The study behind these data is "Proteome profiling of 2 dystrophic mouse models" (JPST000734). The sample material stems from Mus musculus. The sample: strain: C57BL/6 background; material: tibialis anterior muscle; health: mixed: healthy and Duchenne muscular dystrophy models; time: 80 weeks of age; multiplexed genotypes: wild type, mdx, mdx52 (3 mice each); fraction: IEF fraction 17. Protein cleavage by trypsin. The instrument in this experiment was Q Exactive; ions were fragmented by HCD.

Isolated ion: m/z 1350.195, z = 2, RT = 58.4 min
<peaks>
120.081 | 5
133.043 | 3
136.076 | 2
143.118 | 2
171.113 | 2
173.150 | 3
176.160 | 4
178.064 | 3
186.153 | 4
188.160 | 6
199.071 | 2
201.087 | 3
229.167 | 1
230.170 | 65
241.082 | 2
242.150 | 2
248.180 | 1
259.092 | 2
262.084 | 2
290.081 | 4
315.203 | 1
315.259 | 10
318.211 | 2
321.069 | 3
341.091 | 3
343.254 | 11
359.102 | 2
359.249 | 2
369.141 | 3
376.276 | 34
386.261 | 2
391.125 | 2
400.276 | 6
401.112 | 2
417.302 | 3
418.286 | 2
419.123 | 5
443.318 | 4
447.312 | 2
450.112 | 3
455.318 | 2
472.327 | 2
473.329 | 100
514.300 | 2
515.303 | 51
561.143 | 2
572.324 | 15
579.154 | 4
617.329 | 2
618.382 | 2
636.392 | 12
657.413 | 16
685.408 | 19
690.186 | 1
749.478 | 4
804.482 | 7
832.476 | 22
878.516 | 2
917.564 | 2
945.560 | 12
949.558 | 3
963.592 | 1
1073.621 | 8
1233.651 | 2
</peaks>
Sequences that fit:
- [+229.1629]-LGDGLFLQC[+57.0215]C[+57.0215]EEVAELYPK[+229.1629] - confident
PTMs: a TMT 6/10/11-plex tag on the N-terminus, carbamidomethylation on C9, carbamidomethylation on C10 and a TMT 6/10/11-plex tag on K19
Molecular formula: C115[13C]8H193N25[15N]2O36S2
Monoisotopic mass: 2698.3752 Da
Share of listed intensity explained: 88%
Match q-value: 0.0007
From protein: Isocitrate dehydrogenase [NAD] subunit, mitochondrial (Idh3b, Q91VA7)
Protein's organism: Mus musculus
Order not shown by the fragments: C10-V13
Explained peaks:
y1 376.276
y2 473.329
y3 636.392
y4 749.478
y5 878.516
y6 949.558
b1 343.254
b2 400.276
b3 515.303
b4 572.324
b5 685.408
b6 832.476
b7 945.560
b8 1073.621
b9 1233.651
y1-NH3 359.249
y2-H2O 455.318
y3-H2O 618.382
a1 315.259
a5 657.413
a6 804.482
a7 917.564
int(GL-CO) 143.118
int(GL) 171.113
int(AE) 201.087
int(EE-H2O) 241.082
int(LQ) 242.150
int(EE) 259.092
int(C[+57.0215]E-CO) 262.084
int(C[+57.0215]E) 290.081
int(C[+57.0215]C[+57.0215]) 321.069
int(C[+57.0215]EE-H2O) 401.112
int(C[+57.0215]EE) 419.123
int(C[+57.0215]C[+57.0215]E) 450.112
int(C[+57.0215]C[+57.0215]EE) 579.154
immonium F 120.081
immonium C(cam) 133.043
immonium Y 136.076
intact tag 230.170